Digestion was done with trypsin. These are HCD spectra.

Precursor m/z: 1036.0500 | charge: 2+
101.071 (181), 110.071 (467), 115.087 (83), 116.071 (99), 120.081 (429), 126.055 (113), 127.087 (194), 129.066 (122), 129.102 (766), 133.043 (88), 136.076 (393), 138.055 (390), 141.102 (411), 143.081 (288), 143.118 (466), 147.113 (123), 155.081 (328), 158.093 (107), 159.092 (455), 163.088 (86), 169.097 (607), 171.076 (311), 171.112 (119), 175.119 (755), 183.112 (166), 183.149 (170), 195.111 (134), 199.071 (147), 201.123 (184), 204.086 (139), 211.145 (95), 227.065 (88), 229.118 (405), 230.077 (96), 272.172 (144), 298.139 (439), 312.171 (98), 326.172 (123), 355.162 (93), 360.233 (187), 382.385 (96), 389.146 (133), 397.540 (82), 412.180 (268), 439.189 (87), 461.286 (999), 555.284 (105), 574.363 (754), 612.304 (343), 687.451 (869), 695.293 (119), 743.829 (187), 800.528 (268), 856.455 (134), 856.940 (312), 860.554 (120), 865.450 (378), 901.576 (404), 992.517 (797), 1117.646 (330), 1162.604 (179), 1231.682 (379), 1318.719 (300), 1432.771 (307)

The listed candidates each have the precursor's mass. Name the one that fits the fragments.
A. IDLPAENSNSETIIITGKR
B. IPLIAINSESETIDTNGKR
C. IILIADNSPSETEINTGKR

A - IDLPAENSNSETIIITGKR.

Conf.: probable
Peak labels:
158.093  y1-NH3
175.119  y1
201.123  a2
229.118  b2
298.139  int. PAE
360.233  y3
412.180  int. PAEN
461.286  y4
574.363  y5
687.451  y6
800.528  y7
856.455  y16-H2O^2+
856.940  y16-NH3^2+
865.450  y16^2+
901.576  y8
1117.646  y10
1231.682  y11
1318.719  y12
1432.771  y13